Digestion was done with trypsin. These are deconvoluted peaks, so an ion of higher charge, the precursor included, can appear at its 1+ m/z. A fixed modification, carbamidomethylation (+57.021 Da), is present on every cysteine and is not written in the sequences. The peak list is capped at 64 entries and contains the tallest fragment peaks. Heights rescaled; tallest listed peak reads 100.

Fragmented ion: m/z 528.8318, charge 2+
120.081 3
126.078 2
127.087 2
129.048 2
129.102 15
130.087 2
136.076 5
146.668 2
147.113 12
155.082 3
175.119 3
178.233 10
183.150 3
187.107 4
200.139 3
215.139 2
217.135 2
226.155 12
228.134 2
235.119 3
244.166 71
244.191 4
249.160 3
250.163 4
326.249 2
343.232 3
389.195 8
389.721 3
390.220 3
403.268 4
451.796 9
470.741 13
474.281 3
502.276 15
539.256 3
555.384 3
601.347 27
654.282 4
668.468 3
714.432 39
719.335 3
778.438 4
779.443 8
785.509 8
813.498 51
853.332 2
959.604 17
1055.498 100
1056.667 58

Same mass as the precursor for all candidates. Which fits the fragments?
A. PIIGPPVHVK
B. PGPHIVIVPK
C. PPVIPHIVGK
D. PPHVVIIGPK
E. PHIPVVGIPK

B.

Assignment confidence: very strong, 99%
Labelled peaks:
* 244.166 = y2+
* 813.498 = b8+
* 714.432 = b7+
* 601.347 = b6+
* 959.604 = y9+
* 502.276 = b5+
* 129.102 = y1-H2O+
* 147.113 = y1+
* 226.155 = y2-H2O+
* 451.796 = y8++
* 389.195 = b4+
* 403.268 = y7++
* 474.281 = a5+
* 235.119 = int. PH
* 555.384 = y5+
* 668.468 = y6+
* 155.082 = b2+
* 343.232 = y3+
* 130.087 = y1-NH3+
* 127.087 = a2+